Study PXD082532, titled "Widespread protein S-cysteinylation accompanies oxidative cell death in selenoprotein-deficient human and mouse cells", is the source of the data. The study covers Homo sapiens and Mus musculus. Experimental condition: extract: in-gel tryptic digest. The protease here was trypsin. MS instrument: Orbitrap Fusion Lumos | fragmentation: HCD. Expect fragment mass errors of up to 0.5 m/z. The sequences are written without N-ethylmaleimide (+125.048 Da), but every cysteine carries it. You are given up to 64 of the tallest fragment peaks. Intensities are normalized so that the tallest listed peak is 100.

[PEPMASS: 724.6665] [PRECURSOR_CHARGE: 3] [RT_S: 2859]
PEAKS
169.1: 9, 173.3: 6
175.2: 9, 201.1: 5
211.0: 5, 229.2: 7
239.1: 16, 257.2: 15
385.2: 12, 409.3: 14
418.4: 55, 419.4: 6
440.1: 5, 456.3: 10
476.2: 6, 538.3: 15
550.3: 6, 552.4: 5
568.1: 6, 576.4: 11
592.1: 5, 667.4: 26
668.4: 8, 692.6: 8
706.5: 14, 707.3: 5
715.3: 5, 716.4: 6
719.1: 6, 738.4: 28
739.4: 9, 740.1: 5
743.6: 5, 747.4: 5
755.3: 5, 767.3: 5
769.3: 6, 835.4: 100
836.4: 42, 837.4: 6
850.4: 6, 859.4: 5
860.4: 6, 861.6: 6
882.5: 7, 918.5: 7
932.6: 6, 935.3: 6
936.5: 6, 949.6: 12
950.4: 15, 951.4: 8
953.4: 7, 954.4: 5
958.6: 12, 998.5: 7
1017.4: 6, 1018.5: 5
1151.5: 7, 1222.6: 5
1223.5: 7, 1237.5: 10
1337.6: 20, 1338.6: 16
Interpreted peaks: 175.2: y1 +R; 409.3: y3 +YA; 538.3: y4 +E; 667.4: y5 +E; 738.4: y6 +A; 835.4: y7 +P; 418.4: y7++; 950.4: y8 +D; 1237.5: y11 +TDA; 958.6: y17++; 257.2: b2 +[Acetyl]-VD; 385.2: b3 +Q; 456.3: b4 +A; 706.5: b6 +LH; 1151.5: b10; 576.4: b10++; 1222.6: b11 +A; 1337.6: b12 +D; 882.5: b16++; 949.6: y17-H2O++; 239.1: b2-H2O; 552.4: b5-NH3; 918.5: b8-NH3; 668.4: y5 isotope; 707.3: b6 isotope; 739.4: y6 isotope; 836.4: y7 isotope; 951.4: y8 isotope; 1338.6: b12 isotope
Potential peptides:
1. [Acetyl]-VDQALHTQTDADPAEEYAR, 75%